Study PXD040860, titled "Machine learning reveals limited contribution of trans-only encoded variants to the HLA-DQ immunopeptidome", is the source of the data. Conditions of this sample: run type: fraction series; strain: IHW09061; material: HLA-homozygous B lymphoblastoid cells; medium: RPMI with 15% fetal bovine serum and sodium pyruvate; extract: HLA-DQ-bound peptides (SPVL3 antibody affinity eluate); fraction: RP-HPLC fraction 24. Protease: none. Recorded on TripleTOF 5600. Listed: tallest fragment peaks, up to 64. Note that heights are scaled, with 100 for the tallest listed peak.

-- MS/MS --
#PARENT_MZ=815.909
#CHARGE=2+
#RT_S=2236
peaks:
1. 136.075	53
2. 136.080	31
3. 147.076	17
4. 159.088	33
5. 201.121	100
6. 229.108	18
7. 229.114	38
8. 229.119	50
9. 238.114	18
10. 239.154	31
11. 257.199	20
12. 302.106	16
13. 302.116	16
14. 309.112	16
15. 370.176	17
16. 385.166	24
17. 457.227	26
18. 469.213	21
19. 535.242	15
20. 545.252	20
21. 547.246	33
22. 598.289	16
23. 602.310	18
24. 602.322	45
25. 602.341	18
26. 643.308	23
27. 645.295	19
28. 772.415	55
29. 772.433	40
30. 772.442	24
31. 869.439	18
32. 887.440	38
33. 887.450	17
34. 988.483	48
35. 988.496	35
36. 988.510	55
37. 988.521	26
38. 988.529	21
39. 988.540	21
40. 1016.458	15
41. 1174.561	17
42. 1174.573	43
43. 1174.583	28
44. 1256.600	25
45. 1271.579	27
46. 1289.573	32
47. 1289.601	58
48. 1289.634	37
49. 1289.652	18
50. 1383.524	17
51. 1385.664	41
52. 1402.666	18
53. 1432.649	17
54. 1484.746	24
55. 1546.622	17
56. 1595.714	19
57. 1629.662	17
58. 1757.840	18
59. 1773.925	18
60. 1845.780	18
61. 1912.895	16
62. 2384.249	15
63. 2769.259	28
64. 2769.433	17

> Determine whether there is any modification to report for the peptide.
No modification to report.

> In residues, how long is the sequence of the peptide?
The peptide is 14 residues long.

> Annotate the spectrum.
201.121 (a2) | 1289.601 (y11) | 988.510 (y9) | 229.119 (b2) | 602.322 (y5) | 1385.664 (b12) | 772.433 (y7) | 1174.583 (y10) | 1271.579 (y11-18) | 457.227 (b4) | 1484.746 (b13) | 643.308 (b5) | 869.439 (y8-18) | 887.450 (y8) | 147.076 (y1)

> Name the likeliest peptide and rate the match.
DLIDWTDGIAREVQ
Confidence: almost certain, 99%
Close rivals: n/a

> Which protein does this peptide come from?
Rab5 GDP/GTP exchange factor (RABGEF1, Q9UJ41), residues 437 to 450.